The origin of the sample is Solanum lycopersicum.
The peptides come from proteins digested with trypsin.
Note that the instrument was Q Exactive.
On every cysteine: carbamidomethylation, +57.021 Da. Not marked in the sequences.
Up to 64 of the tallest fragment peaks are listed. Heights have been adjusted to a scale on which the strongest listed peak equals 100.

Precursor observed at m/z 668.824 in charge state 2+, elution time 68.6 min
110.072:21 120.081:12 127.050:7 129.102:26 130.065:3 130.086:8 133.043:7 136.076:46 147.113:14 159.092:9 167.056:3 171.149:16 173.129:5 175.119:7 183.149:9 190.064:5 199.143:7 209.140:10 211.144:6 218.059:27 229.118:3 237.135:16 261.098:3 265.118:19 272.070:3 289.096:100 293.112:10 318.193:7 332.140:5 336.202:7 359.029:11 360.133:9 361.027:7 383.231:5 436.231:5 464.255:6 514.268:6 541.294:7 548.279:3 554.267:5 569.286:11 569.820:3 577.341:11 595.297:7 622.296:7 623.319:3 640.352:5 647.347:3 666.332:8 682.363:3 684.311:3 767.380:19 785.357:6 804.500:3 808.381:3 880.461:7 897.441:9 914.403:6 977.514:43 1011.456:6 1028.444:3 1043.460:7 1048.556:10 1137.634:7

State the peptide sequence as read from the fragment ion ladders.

Precursor m/z 668.824, charge 2+, neutral mass 1335.633 Da.

y series (read from the C-terminus; start 19.018, water plus a proton):
y1 147.113: +128.095 = K
y? 464.255: +317.142 = residues not identified by this step
y? 595.297: +131.042 = M
y? 666.332: +71.035 = A
y? 767.380: +101.048 = T
y? 880.461: +113.081 = L/I
y? 977.514: +97.053 = P
y? 1048.556: +71.042 = A
Difference between MH+ and the last y ion: 288.08 = a gap that fits C(+57.02) + Q (order open)

b-ion ladder, read starting at the N-terminus, from a single proton (1.007):
b2 218.059: +217.052 = a gap that fits C(+57.02) + G (order open)
b3 289.096: +71.037 = A
b4 360.133: +71.037 = A

Sequence with mass gaps: <gap 217.052>AAPLTAM<gap 317.142>K. Read L as L or I.

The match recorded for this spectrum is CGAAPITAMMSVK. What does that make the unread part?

C[Carbamidomethyl]G weighs 217.052, for the gap of 217.052.
MSV weighs 317.141, for the gap of 317.142.
Its calculated mass is 1335.635 Da, and the precursor gives 1335.633.

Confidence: 99%
Peak labels:
- 129.102: y1-18
- 130.086: y1-17
- 133.043: a1
- 147.113: y1
- 183.149: internal PI-28
- 190.064: a2
- 211.144: internal PI
- 218.059: b2
- 261.098: a3
- 289.096: b3
- 332.140: a4
- 360.133: b4
- 383.231: internal APIT
- 464.255: y4
- 514.268: internal PITAM
- 595.297: y5
- 666.332: y6
- 767.380: y7
- 880.461: y8
- 977.514: y9
- 1048.556: y10